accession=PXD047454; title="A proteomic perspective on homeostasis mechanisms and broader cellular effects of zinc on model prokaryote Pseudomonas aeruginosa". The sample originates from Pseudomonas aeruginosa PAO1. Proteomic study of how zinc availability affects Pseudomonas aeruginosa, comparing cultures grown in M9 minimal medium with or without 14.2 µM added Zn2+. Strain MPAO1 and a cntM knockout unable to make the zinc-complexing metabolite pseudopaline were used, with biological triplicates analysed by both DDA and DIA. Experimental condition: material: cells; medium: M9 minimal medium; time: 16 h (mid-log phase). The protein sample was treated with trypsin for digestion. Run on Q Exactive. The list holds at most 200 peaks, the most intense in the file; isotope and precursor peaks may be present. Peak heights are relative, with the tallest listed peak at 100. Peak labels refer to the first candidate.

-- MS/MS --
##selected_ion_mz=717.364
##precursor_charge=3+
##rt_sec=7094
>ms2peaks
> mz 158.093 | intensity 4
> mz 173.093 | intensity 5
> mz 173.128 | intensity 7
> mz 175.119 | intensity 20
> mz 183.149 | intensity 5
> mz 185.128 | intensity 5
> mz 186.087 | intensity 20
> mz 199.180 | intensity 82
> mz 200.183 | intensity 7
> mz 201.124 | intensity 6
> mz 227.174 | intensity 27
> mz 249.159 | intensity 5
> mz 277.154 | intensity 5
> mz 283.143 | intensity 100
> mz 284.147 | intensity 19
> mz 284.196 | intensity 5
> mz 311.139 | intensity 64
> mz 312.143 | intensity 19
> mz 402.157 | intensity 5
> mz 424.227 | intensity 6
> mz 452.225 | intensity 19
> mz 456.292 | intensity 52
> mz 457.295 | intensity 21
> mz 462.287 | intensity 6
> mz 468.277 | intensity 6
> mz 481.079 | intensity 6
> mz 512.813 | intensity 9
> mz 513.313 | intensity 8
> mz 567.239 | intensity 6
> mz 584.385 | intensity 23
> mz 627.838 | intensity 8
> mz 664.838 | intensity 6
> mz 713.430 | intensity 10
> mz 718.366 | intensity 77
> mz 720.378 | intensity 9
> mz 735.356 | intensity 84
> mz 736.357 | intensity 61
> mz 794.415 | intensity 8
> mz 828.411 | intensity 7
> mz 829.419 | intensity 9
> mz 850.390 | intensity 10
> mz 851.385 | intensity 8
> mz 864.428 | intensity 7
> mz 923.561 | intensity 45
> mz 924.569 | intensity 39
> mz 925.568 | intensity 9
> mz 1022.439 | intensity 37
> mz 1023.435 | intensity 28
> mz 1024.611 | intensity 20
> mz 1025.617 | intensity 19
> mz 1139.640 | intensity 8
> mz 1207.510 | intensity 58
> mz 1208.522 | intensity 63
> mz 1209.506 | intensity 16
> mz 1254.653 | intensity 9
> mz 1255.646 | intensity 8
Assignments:
mz,ion
175.12,y1
456.29,y4
584.39,y5
713.43,y6
923.56,y8
462.29,y8 2+
1024.61,y9
512.81,y9 2+
1139.64,y10
1254.65,y11
627.84,y11 2+
720.38,y13 2+
828.41,y15 2+
311.14,b2
424.23,b3
158.09,y1-NH3
1209.51,b11-H2O
283.14,a2
173.09,internal AT
185.13,internal LA
186.09,internal NA
249.16,internal YL-CO
277.15,internal YL
284.15,a2 isotope
312.14,b2 isotope
457.30,y4 isotope
513.31,y9 2+ isotope
924.57,y8 isotope
925.57,y8 2nd isotope
1025.62,y9 isotope
1255.65,y11 isotope
Best candidate: FYLATDNADDTPIEKPLAR, 0.99
Modifications: none
Monoisotopic mass: 2149.0691 Da
Bonds covered: 12 of 18
Species: Pseudomonas aeruginosa
Precursor neutral mass: 2149.070 Da
Apparently also in the isolation window: LIGQGDDPWGGYR/2 at m/z 717.34, with b2 227.17, b3 284.20, y4 452.23, y6 735.36, y11 1207.51